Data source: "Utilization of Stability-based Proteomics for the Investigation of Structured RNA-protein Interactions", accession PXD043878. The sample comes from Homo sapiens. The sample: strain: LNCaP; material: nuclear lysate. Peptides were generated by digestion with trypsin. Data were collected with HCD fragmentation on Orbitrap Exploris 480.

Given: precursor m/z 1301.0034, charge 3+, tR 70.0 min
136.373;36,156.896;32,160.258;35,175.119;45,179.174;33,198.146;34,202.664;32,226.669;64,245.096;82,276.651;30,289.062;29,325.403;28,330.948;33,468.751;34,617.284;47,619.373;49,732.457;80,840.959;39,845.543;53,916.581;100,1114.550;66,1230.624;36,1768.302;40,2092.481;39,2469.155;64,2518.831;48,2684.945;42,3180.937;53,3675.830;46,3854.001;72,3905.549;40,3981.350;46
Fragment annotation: {"175.119": "y1", "1114.550": "y9", "619.373": "b3", "732.457": "b4", "845.543": "b5", "916.581": "b6"}
Peptide matches: {"(tmtpro)-NSLLIAPM(ox)PTASTAQILGNNESIEPYTSNIYTR as its M+1 isotope": 0.45, "(tmtpro)-NSLLIAPM(ox)PTASTAQILGNN(deam)ESIEPYTSNIYTR": 0.05, "(tmtpro)-NSLLIAPM(ox)PTASTAQILGN(deam)NESIEPYTSNIYTR": 0.05}
Deamidation and a 13C precursor both add about 1 Da.
Observed mass: 3899.988 Da (M+1 peak)